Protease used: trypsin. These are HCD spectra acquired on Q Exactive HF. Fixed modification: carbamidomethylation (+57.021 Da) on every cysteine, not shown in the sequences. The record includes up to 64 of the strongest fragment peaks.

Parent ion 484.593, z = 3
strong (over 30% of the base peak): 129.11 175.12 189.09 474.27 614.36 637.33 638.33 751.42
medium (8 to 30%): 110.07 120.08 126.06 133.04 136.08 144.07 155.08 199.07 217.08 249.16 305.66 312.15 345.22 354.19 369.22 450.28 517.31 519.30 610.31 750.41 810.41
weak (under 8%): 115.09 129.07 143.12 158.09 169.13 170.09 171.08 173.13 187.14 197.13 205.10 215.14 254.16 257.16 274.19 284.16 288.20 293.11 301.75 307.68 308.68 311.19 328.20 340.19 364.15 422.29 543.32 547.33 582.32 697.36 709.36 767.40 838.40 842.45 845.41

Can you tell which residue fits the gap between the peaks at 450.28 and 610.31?
Gap of 160.03 observed, consistent with residue mass 160.03 for cysteine (C) with carbamidomethylation.

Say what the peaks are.
175.12 y1 +R; 274.19 y2 +V; 517.31 y5 +GVS; 614.36 y6 +P; 307.68 y6²⁺; 842.45 y8 +PM; 254.16 b2 +RP; 450.28 b4 +PV; 610.31 b5 +C; 305.66 b5²⁺; 354.19 b6²⁺ +P; 838.40 b7 +M; 158.09 y1-NH3; 257.16 y2-NH3; 422.29 a4; 582.32 a5; 810.41 a7; 133.04 Imm-C(cam)

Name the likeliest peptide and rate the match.
- RPPVCPMPGVSVR [0.99]

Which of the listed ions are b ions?
b2, b4, b5, b6 and b7.

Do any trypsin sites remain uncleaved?
Count: 0.

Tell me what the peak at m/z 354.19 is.
At m/z 354.19 the ion is b6²⁺, which denotes the first 6 residues (RPPVCP), charge 2+.